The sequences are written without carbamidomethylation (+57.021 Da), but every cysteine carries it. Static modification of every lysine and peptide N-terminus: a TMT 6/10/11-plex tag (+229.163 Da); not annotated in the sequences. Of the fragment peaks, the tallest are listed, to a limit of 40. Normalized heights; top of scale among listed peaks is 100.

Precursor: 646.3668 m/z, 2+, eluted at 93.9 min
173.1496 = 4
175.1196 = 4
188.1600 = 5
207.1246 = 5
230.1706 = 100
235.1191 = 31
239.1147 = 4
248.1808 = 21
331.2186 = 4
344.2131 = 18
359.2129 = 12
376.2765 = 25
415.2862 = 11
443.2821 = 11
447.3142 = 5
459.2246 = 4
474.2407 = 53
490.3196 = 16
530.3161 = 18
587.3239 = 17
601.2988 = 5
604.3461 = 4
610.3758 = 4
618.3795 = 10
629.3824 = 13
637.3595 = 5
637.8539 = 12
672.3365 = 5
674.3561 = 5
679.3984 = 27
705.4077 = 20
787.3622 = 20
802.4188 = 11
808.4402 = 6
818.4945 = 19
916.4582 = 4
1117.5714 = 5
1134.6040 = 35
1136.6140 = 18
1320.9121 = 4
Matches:
* EDISQNK: 99%
Modifications: only the fixed ones
Precursor error: +0.4 ppm
Backbone bonds with an ion: 6 of 6
Observed mass: 1290.719 Da
Matched peaks:
173.1496 = 4 <none>
175.1196 = 4 <none>
188.1600 = 5 <none>
207.1246 = 5 <none>
230.1706 = 100 <intact tag>
235.1191 = 31 <none>
239.1147 = 4 <none>
248.1808 = 21 <none>
331.2186 = 4 <a1>
344.2131 = 18 <none>
359.2129 = 12 <b1>
376.2765 = 25 <y1>
415.2862 = 11 <none>
443.2821 = 11 <none>
447.3142 = 5 <none>
459.2246 = 4 <none>
474.2407 = 53 <b2>
490.3196 = 16 <y2>
530.3161 = 18 <none>
587.3239 = 17 <b3>
601.2988 = 5 <none>
604.3461 = 4 <none>
610.3758 = 4 <none>
618.3795 = 10 <y3>
629.3824 = 13 <none>
637.3595 = 5 <parent-H2O²⁺>
637.8539 = 12 <parent-NH3²⁺>
672.3365 = 5 <none>
674.3561 = 5 <b4>
679.3984 = 27 <none>
705.4077 = 20 <y4>
787.3622 = 20 <none>
802.4188 = 11 <b5>
808.4402 = 6 <none>
818.4945 = 19 <y5>
916.4582 = 4 <b6>
1117.5714 = 5 <none>
1134.6040 = 35 <none>
1136.6140 = 18 <none>
1320.9121 = 4 <none>

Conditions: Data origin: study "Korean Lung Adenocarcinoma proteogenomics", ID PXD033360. Taxonomy: Homo sapiens. Conditions of this sample: material: lung tissue; clinical group: never-smoker lung adenocarcinoma without EGFR or ALK alteration; extract: tryptic peptides, high-pH reversed-phase fraction, global proteome; fraction: 23. The peptides come from proteins digested with trypsin. Spectra were acquired by HCD fragmentation; the instrument was Q Exactive.